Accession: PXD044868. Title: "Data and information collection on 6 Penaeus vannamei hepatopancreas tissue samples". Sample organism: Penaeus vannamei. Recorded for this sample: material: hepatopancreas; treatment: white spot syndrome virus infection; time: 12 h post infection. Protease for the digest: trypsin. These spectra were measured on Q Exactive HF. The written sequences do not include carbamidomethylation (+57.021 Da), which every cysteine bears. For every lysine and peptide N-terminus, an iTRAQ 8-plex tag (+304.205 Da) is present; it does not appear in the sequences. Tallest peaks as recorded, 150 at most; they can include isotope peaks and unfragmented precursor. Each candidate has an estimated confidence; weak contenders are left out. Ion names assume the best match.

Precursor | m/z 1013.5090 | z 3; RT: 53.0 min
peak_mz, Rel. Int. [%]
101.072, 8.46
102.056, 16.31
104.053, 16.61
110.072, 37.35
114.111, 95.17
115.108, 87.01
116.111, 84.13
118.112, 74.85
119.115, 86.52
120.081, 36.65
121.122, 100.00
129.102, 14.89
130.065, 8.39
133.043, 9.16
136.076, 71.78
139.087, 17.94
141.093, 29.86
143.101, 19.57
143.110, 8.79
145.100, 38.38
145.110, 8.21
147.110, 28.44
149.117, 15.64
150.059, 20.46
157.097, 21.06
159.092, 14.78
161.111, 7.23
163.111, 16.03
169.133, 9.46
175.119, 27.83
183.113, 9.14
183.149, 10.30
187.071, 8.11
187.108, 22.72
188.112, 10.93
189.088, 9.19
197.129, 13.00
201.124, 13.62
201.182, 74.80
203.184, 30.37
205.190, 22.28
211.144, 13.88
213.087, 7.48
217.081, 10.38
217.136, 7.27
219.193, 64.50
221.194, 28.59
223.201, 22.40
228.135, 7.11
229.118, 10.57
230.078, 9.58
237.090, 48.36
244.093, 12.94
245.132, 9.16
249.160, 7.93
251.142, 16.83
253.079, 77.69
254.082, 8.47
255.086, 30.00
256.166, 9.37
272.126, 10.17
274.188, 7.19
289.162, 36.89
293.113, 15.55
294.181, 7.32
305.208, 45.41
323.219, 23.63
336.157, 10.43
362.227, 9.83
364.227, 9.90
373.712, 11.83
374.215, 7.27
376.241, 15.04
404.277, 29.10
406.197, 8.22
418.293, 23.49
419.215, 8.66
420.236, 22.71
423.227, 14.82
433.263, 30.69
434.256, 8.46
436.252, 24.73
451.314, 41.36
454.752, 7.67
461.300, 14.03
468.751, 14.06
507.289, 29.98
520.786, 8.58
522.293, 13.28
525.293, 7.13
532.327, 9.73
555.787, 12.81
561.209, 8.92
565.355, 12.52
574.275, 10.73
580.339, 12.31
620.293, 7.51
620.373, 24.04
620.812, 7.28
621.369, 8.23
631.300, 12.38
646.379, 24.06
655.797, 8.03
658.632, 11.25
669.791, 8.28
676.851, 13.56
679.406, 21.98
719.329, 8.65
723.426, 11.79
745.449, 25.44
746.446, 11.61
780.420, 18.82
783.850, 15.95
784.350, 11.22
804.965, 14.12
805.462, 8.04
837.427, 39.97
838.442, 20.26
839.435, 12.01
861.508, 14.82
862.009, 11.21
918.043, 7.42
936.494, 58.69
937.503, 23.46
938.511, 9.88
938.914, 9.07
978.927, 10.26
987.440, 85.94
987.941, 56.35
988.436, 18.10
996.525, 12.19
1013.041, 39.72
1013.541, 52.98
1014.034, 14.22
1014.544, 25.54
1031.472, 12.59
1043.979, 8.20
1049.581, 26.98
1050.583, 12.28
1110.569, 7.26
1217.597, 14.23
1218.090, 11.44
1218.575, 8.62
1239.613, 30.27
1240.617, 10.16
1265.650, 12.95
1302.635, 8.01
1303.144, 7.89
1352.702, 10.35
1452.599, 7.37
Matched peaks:
121.122	reporter ion
114.111	reporter ion
115.108	reporter ion
119.115	reporter ion
116.111	reporter ion
118.112	reporter ion
136.076	Y immonium
936.494	b6
237.090	y2
837.427	b5
507.289	b2
1049.581	b7
436.252	b1
620.373	b3
937.503	b6 isotope
150.059	y1
104.053	M immonium
102.056	E immonium
1217.597	b16++
1265.650	b9
1050.583	b7 isotope
1218.090	b16++ isotope
336.157	y3
938.511	b6 2nd isotope
133.043	C(cam) immonium
1302.635	b18++
1303.144	b18++ isotope
Hits:
#1 MAICGVISEYNDNDKDIGVVSM: confident
Precursor error: +1.0 ppm | Source protein: Prostaglandin reductase 1 (C7M84_006549, A0A423TER0) | Residues: 241-262 | Stretches of unproven order: C4-G5, S8-E9, Y10-D16, I17-G18